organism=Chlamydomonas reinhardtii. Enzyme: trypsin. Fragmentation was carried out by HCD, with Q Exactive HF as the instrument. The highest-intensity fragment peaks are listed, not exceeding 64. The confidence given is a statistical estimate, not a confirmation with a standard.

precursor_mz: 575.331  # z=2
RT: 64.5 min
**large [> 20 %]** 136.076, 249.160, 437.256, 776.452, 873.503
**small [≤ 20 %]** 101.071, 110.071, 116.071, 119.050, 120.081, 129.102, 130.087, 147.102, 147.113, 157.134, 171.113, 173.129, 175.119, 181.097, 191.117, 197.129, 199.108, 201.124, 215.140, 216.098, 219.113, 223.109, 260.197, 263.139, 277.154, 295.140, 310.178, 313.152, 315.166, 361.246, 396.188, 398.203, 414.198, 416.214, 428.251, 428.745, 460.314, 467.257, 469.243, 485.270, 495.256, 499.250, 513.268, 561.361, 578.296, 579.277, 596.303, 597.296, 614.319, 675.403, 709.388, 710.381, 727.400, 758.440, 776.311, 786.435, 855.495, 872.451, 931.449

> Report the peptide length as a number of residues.
The peptide is 10 residues long.

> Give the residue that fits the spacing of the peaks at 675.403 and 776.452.
Peak-to-peak difference 101.049; matches threonine (T), residue mass 101.048.

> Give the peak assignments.
147.113 = y1 +K | 260.197 = y2 +L | 361.246 = y3 +T | 460.314 = y4 +V | 561.361 = y5 +T | 675.403 = y6 +N | 776.452 = y7 +T | 873.503 = y8 +P | 437.256 = y8^2+ | 277.154 = b2 +YL | 129.102 = y1-H2O | 130.087 = y1-NH3 | 758.440 = y7-H2O | 855.495 = y8-H2O | 428.251 = y8-H2O^2+ | 428.745 = y8-NH3^2+ | 872.451 = b8-H2O | 249.160 = a2 | 171.113 = internal-PT-CO | 173.129 = internal-TV-CO | 181.097 = internal-PT-H2O | 197.129 = internal-TL-H2O | 199.108 = internal-PT | 201.124 = internal-TV | 215.140 = internal-TL | 216.098 = internal-TN | 295.140 = internal-PTN-H2O | 313.152 = internal-PTN | 315.166 = internal-NTV | 414.198 = internal-PTNT | 416.214 = internal-TNTV | 513.268 = internal-PTNTV | 614.319 = internal-PTNTVT | 136.076 = imm. Y

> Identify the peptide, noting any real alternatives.
YLPTNTVTLK
ID confidence: high
Other contenders: -

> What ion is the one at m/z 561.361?
That's y5 at m/z 561.361, in other words the last 5 residues (TVTLK), charge 1+.